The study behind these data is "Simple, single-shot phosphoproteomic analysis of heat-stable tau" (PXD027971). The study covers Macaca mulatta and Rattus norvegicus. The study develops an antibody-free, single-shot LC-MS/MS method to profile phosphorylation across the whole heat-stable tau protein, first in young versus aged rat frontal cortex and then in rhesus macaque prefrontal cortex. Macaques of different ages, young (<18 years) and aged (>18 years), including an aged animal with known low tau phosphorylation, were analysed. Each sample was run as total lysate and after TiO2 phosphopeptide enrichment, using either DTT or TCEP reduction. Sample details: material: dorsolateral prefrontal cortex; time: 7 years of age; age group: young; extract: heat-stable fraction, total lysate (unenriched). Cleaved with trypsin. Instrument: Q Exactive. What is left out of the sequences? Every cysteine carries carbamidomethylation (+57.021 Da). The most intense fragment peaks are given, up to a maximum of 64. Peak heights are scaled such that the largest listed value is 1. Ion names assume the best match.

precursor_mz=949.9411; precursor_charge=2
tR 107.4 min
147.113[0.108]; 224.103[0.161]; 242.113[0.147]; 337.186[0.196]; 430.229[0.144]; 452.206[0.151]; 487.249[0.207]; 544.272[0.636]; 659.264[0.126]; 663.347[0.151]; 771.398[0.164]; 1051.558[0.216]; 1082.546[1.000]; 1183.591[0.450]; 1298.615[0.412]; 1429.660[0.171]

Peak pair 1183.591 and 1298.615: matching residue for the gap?
The observed gap, 115.024, agrees with the residue mass of aspartate (D), 115.027.

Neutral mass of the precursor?
Applying (m/z − 1.00728) × 2 yields 1897.868 Da.

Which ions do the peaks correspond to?
147.113 y1
224.103 b3-H2O
242.113 b3
337.186 b4-H2O
430.229 y4
487.249 y5
544.272 y6
771.398 y8
1082.546 y11
1183.591 y12
1298.615 y13
1429.660 y14

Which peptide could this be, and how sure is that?
#1 GPSLDMDTPDVNIGGPEGK [confident, 99%]

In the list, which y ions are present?
y1, y4, y5, y6, y8, y11, y12, y13 and y14.

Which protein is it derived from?
AHNAK nucleoprotein (AHNAK, A0A5F7ZZ82, Macaca mulatta), residues 4445 to 4463 (other genes whose proteins hold it: 1).

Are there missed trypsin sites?
No missed sites.

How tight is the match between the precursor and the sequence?
m/z (calc) = 949.9437; error = -2.7 ppm.